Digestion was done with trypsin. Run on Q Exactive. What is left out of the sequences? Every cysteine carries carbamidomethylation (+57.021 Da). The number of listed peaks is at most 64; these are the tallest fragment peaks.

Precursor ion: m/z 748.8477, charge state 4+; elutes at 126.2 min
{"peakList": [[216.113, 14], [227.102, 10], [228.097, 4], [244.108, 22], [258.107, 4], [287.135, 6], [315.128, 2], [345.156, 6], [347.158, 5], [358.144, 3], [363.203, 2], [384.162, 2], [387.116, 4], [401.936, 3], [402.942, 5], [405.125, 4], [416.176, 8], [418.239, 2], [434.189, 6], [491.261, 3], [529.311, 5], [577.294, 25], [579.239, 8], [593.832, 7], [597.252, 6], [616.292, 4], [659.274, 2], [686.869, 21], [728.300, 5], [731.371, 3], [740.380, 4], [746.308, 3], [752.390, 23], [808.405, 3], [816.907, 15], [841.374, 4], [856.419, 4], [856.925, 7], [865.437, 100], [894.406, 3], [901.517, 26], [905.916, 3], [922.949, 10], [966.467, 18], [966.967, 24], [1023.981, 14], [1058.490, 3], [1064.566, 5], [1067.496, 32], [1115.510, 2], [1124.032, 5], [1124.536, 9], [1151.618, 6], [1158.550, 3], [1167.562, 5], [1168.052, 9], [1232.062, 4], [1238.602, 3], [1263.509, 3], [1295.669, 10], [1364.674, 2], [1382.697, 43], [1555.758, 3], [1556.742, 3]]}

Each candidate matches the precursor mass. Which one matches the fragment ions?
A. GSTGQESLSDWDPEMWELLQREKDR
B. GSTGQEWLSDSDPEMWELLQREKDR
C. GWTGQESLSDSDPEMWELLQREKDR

Option C. Matched b and y ions: 10 for A, 15 for B and 20 for C.

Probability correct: 0.99
Fragment assignments: 216.113 is a2, 227.102 is int PE, 244.108 is b2, 258.107 is int QE, 287.135 is int TGQ, 315.128 is int GQE, 345.156 is b3, 358.144 is int PEM, 384.162 is b4-H2O, 405.125 is int SDSD, 416.176 is int TGQE, 418.239 is y3, 529.311 is y8(2+), 577.294 is y13(3+), 593.832 is y9(2+), 659.274 is b6, 686.869 is y10(2+), 728.300 is b7-H2O, 746.308 is b7, 752.390 is y11(2+), 808.405 is y12-NH3(2+), 816.907 is y12(2+), 841.374 is b8-H2O, 856.925 is y13-NH3(2+), 865.437 is y13(2+), 922.949 is y14(2+), 966.467 is y15(2+), 966.967 is y15(2+) 13C, 1023.981 is y16(2+), 1058.490 is y17-H2O(2+), 1067.496 is y17(2+), 1124.032 is y18(2+), 1124.536 is y18(2+) 13C, 1158.550 is y19-H2O(2+), 1167.562 is y19(2+), 1232.062 is y20(2+), 1263.509 is b12